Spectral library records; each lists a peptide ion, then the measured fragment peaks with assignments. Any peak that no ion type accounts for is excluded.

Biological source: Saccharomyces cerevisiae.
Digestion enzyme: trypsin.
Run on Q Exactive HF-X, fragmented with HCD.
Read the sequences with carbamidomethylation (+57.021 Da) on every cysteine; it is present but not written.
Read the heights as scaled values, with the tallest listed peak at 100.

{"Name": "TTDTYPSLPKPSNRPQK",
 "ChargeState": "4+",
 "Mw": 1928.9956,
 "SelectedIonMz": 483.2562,
 "peak_list": [[136.076,71,"imm. Y"],[147.113,10,"y1"],[175.108,34,"a2"],[185.093,22,"b2-H2O"],[189.087,10,"internal TD-CO"],[203.102,21,"b2"],[217.082,23,"internal TD"],[226.155,26,"internal PK"],[413.728,13,"y7²⁺"],[450.262,40,"y12³⁺"],[526.306,34,"y9²⁺"],[582.842,10,"y10²⁺"],[626.361,19,"y11²⁺"],[674.888,100,"y12²⁺"],[756.422,13,"y13²⁺"],[826.451,34,"y7"],[1051.591,25,"y9"]]}
Est. probability: 0.99